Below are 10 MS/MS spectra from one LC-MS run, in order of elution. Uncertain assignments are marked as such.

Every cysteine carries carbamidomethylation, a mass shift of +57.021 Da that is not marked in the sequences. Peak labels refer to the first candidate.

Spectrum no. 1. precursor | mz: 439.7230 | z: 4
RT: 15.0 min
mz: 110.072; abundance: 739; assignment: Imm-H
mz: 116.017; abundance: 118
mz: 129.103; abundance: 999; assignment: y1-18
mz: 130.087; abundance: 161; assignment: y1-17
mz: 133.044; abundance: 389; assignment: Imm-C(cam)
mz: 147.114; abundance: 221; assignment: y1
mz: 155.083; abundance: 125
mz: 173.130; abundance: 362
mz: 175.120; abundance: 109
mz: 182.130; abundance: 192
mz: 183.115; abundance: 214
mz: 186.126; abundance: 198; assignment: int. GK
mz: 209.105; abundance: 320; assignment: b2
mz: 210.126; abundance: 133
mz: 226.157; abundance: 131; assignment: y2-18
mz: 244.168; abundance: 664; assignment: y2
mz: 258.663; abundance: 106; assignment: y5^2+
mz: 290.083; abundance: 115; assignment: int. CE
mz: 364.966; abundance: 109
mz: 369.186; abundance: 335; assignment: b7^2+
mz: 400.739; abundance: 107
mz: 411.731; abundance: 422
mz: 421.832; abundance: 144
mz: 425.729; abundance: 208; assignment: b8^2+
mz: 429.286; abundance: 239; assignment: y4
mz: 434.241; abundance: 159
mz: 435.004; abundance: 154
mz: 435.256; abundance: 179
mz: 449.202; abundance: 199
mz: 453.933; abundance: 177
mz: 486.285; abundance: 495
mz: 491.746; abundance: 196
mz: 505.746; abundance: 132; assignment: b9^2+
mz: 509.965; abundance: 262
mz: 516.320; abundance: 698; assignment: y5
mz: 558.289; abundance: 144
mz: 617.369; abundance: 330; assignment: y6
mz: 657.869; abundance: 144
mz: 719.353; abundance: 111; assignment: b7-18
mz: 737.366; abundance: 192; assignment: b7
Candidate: HALKN[+0.9840]GDICETSGKPK [95%]
Chemical formula: C73H122N22O26S
Error: +0.4 ppm
Matched intensity: 60%
Bond coverage: 9 of 15

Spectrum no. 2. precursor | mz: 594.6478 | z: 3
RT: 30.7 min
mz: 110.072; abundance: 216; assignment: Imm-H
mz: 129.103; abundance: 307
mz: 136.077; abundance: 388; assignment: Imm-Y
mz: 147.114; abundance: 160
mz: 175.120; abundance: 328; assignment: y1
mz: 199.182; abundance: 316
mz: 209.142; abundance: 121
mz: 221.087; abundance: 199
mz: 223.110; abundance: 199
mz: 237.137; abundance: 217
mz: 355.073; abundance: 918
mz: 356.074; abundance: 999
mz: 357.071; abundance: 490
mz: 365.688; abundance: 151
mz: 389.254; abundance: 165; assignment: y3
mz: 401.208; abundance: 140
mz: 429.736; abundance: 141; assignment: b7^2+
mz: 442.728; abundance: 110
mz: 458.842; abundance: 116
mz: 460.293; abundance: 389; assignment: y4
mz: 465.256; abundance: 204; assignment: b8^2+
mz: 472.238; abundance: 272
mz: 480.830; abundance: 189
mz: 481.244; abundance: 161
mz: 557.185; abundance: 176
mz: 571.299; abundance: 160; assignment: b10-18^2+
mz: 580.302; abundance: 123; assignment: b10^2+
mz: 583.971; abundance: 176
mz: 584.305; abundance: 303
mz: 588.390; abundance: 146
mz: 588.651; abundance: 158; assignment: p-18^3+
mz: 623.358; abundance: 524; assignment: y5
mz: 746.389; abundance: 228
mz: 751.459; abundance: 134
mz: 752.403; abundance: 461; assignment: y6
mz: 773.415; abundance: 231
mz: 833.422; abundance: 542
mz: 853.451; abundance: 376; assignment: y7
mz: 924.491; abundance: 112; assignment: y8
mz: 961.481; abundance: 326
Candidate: KHVHLENATEYATLR [99%]
Chemical formula: C78H124N24O24
Error: -0.3 ppm
Matched intensity: 34%
Bond coverage: 7 of 14
Peptide ends: one end was not made by the enzyme

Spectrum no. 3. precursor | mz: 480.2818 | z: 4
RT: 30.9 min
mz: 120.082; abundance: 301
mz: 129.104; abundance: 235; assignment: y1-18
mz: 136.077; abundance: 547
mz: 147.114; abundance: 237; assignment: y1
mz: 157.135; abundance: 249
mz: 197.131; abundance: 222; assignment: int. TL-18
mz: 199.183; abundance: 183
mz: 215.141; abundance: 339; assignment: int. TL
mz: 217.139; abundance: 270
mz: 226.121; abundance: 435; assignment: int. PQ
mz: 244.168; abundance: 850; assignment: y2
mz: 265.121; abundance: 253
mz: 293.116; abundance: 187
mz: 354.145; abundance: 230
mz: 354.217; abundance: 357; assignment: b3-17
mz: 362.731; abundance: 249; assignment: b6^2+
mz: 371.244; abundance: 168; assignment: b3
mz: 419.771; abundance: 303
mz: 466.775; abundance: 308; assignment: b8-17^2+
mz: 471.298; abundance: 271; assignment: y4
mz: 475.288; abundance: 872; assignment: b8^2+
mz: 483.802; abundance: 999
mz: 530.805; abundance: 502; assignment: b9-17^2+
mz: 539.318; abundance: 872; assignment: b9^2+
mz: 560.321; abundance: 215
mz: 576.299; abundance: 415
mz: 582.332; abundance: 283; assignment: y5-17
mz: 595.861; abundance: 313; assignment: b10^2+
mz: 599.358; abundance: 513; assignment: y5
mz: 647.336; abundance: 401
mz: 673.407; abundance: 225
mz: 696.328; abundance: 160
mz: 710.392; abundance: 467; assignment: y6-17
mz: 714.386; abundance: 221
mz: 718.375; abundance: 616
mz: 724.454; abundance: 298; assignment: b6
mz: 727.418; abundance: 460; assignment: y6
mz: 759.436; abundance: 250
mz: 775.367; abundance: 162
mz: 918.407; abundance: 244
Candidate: RTLKPQPQQLQQNLPK via the M+1 peak [99%]
Chemical formula: C84H145N27O24
Matched intensity: 56%
Bond coverage: 9 of 15

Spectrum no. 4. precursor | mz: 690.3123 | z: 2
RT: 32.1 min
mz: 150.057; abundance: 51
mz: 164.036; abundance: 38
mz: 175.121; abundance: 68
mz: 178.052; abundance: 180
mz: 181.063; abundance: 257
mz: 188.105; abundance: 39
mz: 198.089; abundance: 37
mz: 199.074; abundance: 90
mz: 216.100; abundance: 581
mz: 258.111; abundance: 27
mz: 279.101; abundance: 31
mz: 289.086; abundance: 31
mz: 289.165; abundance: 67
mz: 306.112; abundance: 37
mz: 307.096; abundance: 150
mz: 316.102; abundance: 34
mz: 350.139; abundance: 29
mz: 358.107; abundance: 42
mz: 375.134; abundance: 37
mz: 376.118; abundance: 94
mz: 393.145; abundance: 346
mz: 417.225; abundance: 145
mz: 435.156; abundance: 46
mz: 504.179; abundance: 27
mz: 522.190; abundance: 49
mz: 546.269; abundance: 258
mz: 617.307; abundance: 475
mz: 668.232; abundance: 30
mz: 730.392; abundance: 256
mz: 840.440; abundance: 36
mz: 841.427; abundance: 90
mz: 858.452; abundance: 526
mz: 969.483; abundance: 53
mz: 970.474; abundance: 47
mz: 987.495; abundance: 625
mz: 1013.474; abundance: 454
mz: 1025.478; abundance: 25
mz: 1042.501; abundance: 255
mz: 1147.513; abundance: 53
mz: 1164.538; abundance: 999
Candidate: no confident match

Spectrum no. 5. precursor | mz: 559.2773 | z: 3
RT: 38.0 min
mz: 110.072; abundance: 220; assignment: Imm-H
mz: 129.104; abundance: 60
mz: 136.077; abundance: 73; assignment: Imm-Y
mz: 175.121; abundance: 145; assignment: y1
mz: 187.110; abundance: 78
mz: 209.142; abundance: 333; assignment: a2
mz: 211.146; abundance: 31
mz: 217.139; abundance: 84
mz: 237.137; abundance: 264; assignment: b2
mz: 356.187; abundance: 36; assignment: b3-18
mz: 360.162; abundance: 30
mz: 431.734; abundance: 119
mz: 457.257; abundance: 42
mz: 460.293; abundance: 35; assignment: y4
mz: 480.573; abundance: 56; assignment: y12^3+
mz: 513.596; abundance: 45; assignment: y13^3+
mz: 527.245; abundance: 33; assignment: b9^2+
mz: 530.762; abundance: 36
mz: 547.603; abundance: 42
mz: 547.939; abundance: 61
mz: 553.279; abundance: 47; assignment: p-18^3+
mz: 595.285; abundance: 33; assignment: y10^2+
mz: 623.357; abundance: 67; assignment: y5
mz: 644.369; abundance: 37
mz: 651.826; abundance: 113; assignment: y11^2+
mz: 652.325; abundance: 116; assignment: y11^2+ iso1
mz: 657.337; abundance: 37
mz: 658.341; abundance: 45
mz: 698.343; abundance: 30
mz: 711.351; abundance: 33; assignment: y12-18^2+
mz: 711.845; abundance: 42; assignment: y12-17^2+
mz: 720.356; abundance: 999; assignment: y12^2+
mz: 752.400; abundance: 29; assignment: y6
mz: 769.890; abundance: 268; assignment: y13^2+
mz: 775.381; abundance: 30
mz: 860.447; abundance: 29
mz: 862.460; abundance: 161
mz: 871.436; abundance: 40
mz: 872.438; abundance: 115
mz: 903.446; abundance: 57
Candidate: HVHLENATEYATLR plus a sodium ion in place of a proton (+21.982 Da), site not determined [90%]

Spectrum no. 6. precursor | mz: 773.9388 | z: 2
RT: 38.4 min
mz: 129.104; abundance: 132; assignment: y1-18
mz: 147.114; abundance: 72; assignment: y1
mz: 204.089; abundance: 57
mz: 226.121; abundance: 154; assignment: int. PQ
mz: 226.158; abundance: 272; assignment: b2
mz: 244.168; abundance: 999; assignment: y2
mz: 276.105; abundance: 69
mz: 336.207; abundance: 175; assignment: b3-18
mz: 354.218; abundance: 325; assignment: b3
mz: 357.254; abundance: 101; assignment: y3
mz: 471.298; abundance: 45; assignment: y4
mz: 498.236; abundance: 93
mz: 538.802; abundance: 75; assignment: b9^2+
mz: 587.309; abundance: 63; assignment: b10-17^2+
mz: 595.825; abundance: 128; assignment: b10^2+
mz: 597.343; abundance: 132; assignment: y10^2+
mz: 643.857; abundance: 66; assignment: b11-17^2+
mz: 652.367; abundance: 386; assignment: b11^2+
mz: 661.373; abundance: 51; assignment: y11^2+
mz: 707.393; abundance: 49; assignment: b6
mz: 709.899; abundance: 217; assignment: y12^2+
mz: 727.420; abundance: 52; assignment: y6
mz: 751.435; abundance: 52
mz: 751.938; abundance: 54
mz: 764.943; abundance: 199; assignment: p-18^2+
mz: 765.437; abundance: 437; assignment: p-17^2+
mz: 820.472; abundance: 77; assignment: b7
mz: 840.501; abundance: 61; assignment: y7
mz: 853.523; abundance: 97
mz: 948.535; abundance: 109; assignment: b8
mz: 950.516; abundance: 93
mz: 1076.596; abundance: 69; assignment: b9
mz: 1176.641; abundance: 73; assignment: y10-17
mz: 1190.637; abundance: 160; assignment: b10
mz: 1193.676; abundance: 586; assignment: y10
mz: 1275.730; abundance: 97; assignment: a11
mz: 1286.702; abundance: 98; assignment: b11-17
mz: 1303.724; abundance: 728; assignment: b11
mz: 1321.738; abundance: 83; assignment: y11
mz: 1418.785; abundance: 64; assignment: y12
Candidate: KPQPQQLQQNLPK [99%]
Chemical formula: C68H115N21O20
Error: +0.2 ppm
Matched intensity: 92%
Bond coverage: 10 of 12
Peptide ends: one end was not made by the enzyme

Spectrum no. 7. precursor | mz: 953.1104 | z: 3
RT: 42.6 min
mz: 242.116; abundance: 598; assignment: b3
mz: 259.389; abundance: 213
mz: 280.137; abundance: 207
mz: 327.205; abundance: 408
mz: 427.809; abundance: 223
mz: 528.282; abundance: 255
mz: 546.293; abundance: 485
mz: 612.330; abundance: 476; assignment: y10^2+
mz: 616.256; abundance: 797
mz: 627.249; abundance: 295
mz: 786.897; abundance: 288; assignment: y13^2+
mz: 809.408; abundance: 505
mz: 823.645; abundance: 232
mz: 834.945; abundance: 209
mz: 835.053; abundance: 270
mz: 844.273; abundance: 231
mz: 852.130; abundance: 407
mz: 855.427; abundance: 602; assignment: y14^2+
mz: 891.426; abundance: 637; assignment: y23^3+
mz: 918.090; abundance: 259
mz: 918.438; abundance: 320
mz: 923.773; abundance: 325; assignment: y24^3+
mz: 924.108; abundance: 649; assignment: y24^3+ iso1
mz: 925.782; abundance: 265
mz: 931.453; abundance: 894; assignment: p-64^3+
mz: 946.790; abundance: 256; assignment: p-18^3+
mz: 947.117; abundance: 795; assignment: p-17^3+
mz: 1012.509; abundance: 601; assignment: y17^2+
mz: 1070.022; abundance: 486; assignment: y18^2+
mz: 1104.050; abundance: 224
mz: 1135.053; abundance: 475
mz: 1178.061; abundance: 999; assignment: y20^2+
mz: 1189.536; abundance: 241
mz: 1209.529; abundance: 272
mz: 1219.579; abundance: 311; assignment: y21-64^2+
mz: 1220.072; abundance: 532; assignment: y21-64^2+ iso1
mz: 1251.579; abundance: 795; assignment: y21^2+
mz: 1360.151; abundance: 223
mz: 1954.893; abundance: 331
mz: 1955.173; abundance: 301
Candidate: SPGLM[+15.9949]SEDSNLHYADIQVCSRPHAR via the M+1 peak [90%]
Chemical formula: C118H186N38O41S2
Matched intensity: 55%
Bond coverage: 10 of 24

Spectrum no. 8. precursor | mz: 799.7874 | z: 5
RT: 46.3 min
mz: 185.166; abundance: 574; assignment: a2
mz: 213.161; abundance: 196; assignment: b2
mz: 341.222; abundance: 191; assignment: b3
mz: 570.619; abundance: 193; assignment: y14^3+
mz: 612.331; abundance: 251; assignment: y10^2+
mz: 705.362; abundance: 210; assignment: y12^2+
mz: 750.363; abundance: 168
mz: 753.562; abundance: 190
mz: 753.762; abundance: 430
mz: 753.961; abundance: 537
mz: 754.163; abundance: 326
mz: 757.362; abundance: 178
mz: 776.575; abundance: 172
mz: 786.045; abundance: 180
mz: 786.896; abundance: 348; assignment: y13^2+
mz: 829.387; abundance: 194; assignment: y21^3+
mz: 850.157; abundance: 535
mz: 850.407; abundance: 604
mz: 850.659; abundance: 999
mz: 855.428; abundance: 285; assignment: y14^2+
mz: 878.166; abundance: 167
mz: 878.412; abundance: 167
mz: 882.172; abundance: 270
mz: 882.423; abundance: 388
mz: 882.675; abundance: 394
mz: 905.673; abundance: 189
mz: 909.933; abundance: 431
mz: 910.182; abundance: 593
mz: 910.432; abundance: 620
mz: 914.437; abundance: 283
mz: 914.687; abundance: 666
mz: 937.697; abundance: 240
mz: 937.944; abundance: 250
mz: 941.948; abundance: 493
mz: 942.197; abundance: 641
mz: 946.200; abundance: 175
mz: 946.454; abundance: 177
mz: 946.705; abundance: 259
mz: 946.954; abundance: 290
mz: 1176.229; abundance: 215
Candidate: VLQQQGSQERSPGLMSEDSNLHYADIQVCSRPHAR via the M+1 peak [60%]

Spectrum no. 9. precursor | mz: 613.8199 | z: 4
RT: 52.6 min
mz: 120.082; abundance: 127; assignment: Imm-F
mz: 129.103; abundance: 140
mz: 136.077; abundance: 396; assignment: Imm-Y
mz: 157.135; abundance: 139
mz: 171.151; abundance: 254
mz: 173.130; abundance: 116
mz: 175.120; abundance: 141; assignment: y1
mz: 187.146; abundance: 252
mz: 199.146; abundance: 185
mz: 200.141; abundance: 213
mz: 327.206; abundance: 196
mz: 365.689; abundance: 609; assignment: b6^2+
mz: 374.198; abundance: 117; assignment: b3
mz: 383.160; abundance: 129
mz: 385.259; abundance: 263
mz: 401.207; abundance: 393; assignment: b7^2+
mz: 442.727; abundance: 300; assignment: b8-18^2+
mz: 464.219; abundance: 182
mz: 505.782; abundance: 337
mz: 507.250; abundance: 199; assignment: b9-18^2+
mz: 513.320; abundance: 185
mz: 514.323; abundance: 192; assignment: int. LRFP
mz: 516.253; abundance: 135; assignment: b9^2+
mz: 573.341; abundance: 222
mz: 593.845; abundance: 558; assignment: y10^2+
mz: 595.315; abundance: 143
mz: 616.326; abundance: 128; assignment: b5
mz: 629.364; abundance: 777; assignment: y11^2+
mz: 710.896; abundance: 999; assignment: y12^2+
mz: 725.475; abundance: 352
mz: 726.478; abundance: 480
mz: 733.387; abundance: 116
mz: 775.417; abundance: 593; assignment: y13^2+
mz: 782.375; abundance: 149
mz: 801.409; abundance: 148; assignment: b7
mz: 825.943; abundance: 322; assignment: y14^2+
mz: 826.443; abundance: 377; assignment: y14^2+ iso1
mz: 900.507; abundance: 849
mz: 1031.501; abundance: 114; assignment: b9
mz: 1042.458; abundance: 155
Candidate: HVHLENATEYATLRFPQATPR via the M+1 peak [90%]
Chemical formula: C109H167N33O32
Matched intensity: 57%
Bond coverage: 9 of 20

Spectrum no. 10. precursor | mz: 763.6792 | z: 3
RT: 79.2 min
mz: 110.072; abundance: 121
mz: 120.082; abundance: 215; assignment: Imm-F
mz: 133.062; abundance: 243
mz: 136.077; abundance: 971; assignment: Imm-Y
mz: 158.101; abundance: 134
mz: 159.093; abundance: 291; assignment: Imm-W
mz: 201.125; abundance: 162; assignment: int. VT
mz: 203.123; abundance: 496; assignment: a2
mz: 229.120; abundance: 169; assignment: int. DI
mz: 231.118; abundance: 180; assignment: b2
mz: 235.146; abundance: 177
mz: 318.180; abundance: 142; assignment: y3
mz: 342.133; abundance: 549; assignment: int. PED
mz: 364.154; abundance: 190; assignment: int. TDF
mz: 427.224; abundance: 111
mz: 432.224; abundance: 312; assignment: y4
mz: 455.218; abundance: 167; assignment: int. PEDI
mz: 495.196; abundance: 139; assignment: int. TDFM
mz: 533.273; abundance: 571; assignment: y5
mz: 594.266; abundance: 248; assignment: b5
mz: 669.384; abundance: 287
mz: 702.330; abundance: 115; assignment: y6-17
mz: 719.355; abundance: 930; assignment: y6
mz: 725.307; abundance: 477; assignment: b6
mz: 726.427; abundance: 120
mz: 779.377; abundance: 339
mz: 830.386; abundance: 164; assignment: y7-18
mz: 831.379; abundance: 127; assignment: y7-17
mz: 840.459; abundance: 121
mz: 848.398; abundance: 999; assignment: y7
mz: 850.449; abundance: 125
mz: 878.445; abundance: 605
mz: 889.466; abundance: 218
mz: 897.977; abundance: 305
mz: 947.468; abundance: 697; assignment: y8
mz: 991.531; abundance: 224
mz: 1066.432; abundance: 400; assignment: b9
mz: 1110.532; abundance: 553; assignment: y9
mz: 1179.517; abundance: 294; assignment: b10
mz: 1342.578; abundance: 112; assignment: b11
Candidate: MVTDFMPEDIYVEWTNNGK [99%]
Chemical formula: C102H149N23O33S2
Error: +1.2 ppm
Matched intensity: 76%
Bond coverage: 11 of 18
Peptide ends: one end was not made by the enzyme

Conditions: Sample organism: Homo sapiens. Sample conditions: strain: HEK293T; material: cells. The enzyme used for digestion was trypsin. The instrument in this experiment was Orbitrap Fusion Lumos.